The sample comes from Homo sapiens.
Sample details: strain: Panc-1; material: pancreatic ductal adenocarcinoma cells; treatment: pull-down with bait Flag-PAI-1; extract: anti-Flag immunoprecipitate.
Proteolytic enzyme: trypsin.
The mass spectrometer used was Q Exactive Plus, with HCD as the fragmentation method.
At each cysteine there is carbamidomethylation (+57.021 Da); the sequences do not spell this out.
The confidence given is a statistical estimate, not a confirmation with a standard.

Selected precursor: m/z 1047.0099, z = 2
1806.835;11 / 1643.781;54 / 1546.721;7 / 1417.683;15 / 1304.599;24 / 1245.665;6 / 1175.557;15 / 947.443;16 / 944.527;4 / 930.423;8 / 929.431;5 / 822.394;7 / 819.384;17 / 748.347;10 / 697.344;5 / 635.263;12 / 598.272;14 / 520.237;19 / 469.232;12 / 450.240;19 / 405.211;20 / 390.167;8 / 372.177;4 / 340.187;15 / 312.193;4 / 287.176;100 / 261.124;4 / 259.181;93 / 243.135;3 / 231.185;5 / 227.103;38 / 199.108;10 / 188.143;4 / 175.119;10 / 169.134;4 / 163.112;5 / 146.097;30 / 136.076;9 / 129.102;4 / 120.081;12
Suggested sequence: [Delta:H(2)C(2)]-IFYPEIEEVQALDDTER (85%) / something unlisted (15%)
PTMs: an acetaldehyde adduct on the N-terminus | Mass error: +2.5 ppm | Bonds covered: 13 of 16 | Source protein: Deoxyuridine 5'-triphosphate nucleotidohydrolase, mitochondrial (DUT, P33316) | Species: Homo sapiens
Ions assigned:
y1 +R: 175.119
y3 +TE: 405.211
y4 +D: 520.237
y5 +D: 635.263
y6 +L: 748.347
y7 +A: 819.384
y8 +Q: 947.443
y10 +EV: 1175.557
y11 +E: 1304.599
y12 +I: 1417.683
y13 +E: 1546.721
y14 +P: 1643.781
y14 2+: 822.394
y15 +Y: 1806.835
b2 +[Delta:H(2)C(2)]-IF: 287.176
b3 +Y: 450.240
y8-H2O: 929.431
y8-NH3: 930.423
a2: 259.181
internal PE-CO: 199.108
internal PE: 227.103
internal EI: 243.135
internal YP: 261.124
internal PEI: 340.187
internal EIE: 372.177
internal YPE: 390.167
internal PEIE: 469.232
internal PEIEE: 598.272
internal PEIEEV: 697.344
imm F: 120.081
imm Y: 136.076